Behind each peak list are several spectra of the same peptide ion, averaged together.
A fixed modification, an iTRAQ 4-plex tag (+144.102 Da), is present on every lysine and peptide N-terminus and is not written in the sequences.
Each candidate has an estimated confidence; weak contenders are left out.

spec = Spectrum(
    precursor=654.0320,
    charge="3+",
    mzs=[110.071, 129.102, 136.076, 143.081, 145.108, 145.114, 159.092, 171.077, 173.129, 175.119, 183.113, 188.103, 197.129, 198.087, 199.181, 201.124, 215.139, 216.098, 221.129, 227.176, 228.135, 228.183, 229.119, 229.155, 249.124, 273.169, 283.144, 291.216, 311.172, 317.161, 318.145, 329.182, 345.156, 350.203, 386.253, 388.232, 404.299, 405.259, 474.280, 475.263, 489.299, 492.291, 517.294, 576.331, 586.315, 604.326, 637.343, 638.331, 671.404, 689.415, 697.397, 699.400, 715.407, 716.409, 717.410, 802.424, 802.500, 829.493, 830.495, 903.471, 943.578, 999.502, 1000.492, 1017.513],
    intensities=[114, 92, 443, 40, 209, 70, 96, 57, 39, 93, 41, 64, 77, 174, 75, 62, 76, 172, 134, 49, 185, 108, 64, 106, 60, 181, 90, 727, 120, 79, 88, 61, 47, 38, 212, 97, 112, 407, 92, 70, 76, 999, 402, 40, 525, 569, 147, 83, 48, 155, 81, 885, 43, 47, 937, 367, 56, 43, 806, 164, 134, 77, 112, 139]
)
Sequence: QLMSLIINTFYSNK
Probability correct: 0.99
Not ruled out: none in contention
Mods: only the fixed ones | Chemical formula: C84[13C]6H146N20[15N]2O24S | Calculated mass: 1959.0743 Da | Intensity explained: 86% | Bond coverage: 12 of 13
Fragment ions: y1 = 291.216, y2 = 405.259, y3 = 492.291, y5 = 802.424, y6 = 903.471, y7 = 1017.513, b1 = 273.169, b2 = 386.253, b3 = 517.294, b4 = 604.326, b5 = 717.410, b6 = 830.495, b7 = 943.578, y2-NH3 = 388.232, y3-H2O = 474.280, y3-NH3 = 475.263, y4-H2O = 637.343, y4-NH3 = 638.331, y7-H2O = 999.502, y7-NH3 = 1000.492, b4-H2O = 586.315, b5-H2O = 699.400, a3 = 489.299, a4 = 576.331, a5 = 689.415, a6 = 802.500, internal-SL-CO = 173.129, internal-SL-H2O = 183.113, internal-NT-CO = 188.103, internal-NT-H2O = 198.087, internal-LI-CO = 199.181, internal-SL = 201.124, internal-NT = 216.098, internal-TF-CO = 221.129, internal-LI = 227.176, internal-IN = 228.135, internal-TF = 249.124, internal-INT-H2O = 311.172, internal-INT = 329.182, Y immonium = 136.076, whole tag = 145.108

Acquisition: organism=Plasmodium falciparum. Fragmented by HCD.